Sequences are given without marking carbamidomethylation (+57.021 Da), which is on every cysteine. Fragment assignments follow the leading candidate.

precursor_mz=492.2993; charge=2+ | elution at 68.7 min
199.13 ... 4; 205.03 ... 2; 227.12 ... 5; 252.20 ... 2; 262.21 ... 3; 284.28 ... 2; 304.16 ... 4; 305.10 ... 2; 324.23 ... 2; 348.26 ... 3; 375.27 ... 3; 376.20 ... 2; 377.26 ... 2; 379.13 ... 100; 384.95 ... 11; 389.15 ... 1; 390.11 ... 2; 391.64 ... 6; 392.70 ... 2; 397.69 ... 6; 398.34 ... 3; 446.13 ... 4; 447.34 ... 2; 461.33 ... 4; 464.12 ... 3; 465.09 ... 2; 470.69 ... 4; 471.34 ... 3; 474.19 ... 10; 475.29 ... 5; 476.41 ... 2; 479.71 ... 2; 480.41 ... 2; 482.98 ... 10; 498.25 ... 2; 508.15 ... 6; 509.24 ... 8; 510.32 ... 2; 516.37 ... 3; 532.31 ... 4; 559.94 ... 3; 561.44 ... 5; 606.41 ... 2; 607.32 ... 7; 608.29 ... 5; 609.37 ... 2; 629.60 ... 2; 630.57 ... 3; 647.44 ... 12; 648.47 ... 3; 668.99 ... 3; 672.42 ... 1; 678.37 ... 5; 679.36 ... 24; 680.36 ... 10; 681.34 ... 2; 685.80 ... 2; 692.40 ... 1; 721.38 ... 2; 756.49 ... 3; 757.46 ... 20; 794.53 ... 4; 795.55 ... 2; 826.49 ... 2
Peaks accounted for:
ion	m/z
y5+	561.44
y7+	757.46
y7++	379.13
b2+	227.12
a2+	199.13
precursor-H2O++	482.98
Possible peptides:
- LLPVGGYVR[Label:13C(6)15N(4)] | 99%
Chemical formula: C40[13C]6H76N8[15N]4O11 | Share of listed intensity explained: 39% | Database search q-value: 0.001 | Source protein: Putative zinc metalloprotease SAV1262 (SAV1262, P63332) | Location: 61-69 | Taxon: Staphylococcus aureus | Precursor neutral mass: 982.584 Da | Stretches of unproven order: P3-V4, G5-R9

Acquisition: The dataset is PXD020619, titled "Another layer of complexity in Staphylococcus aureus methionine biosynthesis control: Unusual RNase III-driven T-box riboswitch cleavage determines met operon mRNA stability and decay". Sample from Staphylococcus aureus subsp. aureus str. Newman. For digestion, trypsin was used. Peptide fragmentation: CID. MS2 resolution: low (0.5 m/z tolerance).